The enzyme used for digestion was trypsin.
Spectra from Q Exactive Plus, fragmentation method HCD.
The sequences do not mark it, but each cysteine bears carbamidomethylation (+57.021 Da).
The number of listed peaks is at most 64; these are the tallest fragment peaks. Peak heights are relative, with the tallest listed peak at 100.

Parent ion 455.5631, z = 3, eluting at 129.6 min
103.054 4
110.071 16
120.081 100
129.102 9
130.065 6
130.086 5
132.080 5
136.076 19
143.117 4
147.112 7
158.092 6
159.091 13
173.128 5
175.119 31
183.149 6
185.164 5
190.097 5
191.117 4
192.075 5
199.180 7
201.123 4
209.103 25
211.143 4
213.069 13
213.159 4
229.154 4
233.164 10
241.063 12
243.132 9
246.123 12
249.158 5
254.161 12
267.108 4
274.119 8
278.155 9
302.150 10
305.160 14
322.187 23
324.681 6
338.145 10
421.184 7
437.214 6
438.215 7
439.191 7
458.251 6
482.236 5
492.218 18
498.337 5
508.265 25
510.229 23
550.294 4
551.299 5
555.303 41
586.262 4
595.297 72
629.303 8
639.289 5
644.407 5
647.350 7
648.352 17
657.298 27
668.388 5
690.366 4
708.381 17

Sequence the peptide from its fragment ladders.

Precursor (3+) at m/z 455.5631: neutral mass 1363.667 Da.

From a start of water plus a proton (19.018), the y ions read from the C-terminal end:
y1 175.119: +156.101 = R
y2 322.187: +147.068 = F
y3 508.265: +186.078 = W
y4 595.297: +87.032 = S
y5 708.381: +113.084 = L/I
The whole peptide (MH+) lies 656.29 above the last y ion, matching an open gap

In the b series, reading runs from the N-terminus and begins at a proton (1.007):
b2 209.103: +208.096 = a gap (could be A + H, in either order)
b3 338.145: +129.042 = E
b4 439.191: +101.046 = T
b5 510.229: +71.038 = A
b6 657.298: +147.069 = F

From these steps alone: (208.096 Da)ETAFLSWFR. Any L could be I.

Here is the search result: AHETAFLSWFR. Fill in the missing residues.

- AH: calculated 208.096, observed 208.096
Its calculated mass is 1363.667 Da, and the precursor gives 1363.667.

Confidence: 0.99
Fragment assignments: imm. H (110.071) | imm. F (120.081) | y1-NH3+ (158.092) | imm. W (159.091) | LS-CO internal (173.128) | y1+ (175.119) | LS internal (201.123) | b2+ (209.103) | y3-NH3++ (246.123) | HE internal (267.108) | SW internal (274.119) | y2-NH3+ (305.160) | y2+ (322.187) | b3+ (338.145) | b4-H2O+ (421.184) | b4+ (439.191) | a5+ (482.236) | b5-H2O+ (492.218) | y3+ (508.265) | b5+ (510.229) | y4+ (595.297) | a6+ (629.303) | b6-H2O+ (639.289) | b6+ (657.298) | y5-H2O+ (690.366) | y5+ (708.381)